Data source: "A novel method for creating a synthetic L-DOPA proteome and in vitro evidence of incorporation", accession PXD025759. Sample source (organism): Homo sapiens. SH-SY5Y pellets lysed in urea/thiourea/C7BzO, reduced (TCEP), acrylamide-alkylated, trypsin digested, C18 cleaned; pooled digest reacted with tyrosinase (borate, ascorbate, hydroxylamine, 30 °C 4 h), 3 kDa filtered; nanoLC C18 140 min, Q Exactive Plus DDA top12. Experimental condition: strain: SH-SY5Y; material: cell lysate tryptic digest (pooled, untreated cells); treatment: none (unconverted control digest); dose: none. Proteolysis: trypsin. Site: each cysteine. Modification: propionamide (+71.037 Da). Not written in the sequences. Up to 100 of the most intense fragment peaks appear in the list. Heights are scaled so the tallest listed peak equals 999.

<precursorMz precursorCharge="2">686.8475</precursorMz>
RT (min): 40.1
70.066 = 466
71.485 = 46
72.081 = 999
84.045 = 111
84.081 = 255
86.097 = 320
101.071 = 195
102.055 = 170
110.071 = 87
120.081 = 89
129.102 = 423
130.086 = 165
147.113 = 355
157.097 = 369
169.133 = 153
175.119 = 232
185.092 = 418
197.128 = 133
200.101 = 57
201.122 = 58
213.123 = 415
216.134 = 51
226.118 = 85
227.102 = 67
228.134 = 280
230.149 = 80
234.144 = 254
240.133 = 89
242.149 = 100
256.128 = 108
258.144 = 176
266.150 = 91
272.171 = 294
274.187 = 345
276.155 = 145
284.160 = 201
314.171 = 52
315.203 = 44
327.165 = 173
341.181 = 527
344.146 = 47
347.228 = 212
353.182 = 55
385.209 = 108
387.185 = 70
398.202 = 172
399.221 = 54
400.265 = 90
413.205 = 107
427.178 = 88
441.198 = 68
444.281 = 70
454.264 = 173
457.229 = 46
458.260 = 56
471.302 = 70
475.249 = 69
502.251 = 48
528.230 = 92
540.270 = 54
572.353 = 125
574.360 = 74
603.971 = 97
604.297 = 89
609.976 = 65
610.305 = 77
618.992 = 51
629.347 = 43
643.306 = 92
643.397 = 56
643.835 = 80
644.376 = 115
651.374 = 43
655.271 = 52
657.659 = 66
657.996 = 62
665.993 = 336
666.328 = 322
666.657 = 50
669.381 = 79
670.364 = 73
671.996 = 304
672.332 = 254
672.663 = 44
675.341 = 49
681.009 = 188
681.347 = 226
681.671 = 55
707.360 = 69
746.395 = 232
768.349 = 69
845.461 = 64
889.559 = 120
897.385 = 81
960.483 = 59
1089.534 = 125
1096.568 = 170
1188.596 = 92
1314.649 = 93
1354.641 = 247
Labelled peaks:
immonium P: 70.07
immonium V: 72.08
immonium E-H2O: 84.05
immonium K-NH3: 84.08
immonium E: 102.06
a2: 157.10
y1: 175.12
b2: 185.09
b3-H2O: 266.15
y2: 272.17
b3: 284.16
internal-VED: 344.15
a4: 385.21
y3: 400.27
b4: 413.21
internal-PVED: 441.20
y4: 471.30
b5: 528.23
y5: 572.35
y6: 746.40
y7: 845.46
y8: 960.48
y9: 1089.53
y10: 1188.60
Likeliest peptide: SPVEDVCTAKPR
Match confidence: almost certain, 99%
Also possible: none
Mods: only the fixed ones
Molecular formula: C57H97N17O20S
Monoisotopic mass: 1371.6816 Da
Error: -0.9 ppm
Matched intensity: 33%
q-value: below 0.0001
Source protein: Antithrombin-III (SERPINC1, P41361)
Location: 35-46
Order not fixed by the main ion series: S1-P2